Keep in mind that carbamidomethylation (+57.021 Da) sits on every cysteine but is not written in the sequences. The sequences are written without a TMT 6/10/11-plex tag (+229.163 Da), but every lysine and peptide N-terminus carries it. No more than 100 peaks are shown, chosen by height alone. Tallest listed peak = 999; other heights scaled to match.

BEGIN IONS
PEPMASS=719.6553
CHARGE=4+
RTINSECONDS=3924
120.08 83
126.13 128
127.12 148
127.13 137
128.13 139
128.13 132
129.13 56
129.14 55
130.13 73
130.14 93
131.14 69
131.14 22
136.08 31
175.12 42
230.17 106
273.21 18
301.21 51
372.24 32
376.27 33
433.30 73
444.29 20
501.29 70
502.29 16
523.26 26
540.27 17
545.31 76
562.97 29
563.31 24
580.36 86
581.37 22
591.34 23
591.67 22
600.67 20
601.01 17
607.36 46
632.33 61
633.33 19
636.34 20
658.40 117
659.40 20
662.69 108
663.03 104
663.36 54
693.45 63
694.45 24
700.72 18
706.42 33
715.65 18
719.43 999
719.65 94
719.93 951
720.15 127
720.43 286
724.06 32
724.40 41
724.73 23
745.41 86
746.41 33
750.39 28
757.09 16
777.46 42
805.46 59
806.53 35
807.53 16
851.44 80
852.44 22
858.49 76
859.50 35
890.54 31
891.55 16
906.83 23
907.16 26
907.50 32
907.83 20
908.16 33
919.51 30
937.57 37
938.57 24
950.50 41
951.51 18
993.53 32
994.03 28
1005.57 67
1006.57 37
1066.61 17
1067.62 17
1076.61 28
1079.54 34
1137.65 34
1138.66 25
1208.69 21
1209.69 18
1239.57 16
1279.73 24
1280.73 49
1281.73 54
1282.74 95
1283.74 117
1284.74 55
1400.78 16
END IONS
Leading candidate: DRPFMGGQKPNLADLAVYGVLR (secure)
Modifications: only the fixed ones | Chemical formula: C124[13C]8H213N33[15N]2O34S | Monoisotopic mass: 2874.5944 Da | Mass error: -0.8 ppm | Matched intensity: 33% | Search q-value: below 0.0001 | Organism: Mus musculus | Measured neutral mass: 2874.592 Da | Residues the ladder does not order: D1-K9, P10-N11, G19-L21
Peak annotations: 127.12 = tag reporter | 128.13 = tag reporter | 127.13 = tag reporter | 128.13 = tag reporter | 126.13 = tag reporter | 662.69 = b(14)(3+) | 230.17 = tag ion | 663.03 = b(14)(3+) 13C | 719.65 = parent(4+) | 130.14 = tag reporter | 120.08 = immonium F | 130.13 = tag reporter | 131.14 = tag reporter | 1005.57 = y(9) | 129.13 = tag reporter | 129.14 = tag reporter | 663.36 = b(14)(3+) 13C2 | 607.36 = y(5) | 777.46 = y(7) | 175.12 = y(1) | 724.40 = b(16)(3+) 13C | 1006.57 = y(9) 13C | 706.42 = y(6) | 724.06 = b(16)(3+) | 993.53 = b(14)(2+) | 136.08 = immonium Y | 890.54 = y(8) | 562.97 = b(11)(3+) | 1076.61 = y(10) | 994.03 = b(14)(2+) 13C | 563.31 = b(11)(3+) 13C | 724.73 = b(16)(3+) 13C2 | 131.14 = tag reporter | 444.29 = y(4) | 600.67 = b(12)(3+) | 601.01 = b(12)(3+) 13C | 891.55 = y(8) 13C | 1400.78 = y(13) | 757.09 = b(17)(3+)
Probably co-isolated: AAEMLLFGK (2+), giving 372.24 = b(2) | 376.27 = y(1) | 433.30 = y(2) | 501.29 = b(3) | 580.36 = y(3) | 632.33 = b(4) | 693.45 = y(4) | 745.41 = b(5) | 806.53 = y(5) | 858.49 = b(6) | 937.57 = y(6) | 1066.61 = y(7) | 1137.65 = y(8)

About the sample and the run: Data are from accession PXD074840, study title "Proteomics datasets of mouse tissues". The material is from Mus musculus. Sample conditions: strain: C57BL/6N; sex: male and female mixed in TMT set. The proteins underwent trypsin digestion. Mass spectrometer Orbitrap Exploris 240, fragmentation HCD.